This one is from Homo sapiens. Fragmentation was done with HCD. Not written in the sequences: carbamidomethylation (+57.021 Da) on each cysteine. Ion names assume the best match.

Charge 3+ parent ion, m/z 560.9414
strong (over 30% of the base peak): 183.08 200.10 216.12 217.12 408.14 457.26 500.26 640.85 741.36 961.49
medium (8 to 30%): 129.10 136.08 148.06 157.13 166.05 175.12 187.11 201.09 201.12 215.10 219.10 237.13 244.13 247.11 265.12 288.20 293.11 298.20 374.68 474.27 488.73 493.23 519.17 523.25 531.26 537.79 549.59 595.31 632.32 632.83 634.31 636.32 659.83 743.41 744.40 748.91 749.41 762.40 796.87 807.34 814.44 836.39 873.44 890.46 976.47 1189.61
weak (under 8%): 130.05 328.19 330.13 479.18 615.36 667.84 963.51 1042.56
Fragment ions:
741.36 y13++
200.10 b2
183.08 b2-NH3
408.14 internal-YED
961.49 y9
659.83 y12++
762.40 y7
634.31 y6
136.08 imm. Y
796.87 y14-NH3++
595.31 y11++
219.10 y2
537.79 y10++
148.06 y1
873.44 y8-NH3
1189.61 y11
890.46 y8
201.09 y2-H2O
130.05 y1-H2O
330.13 y3-H2O
Peptide call: AQYEDIAQKSKAEAE, secure
Modifications: none | Formula: C71H113N19O28 | Theoretical neutral mass: 1679.8002 Da | Intensity explained: 41% | Protein: Keratin, type II cytoskeletal 1 (KRT1, P04264) | Protein's organism: Homo sapiens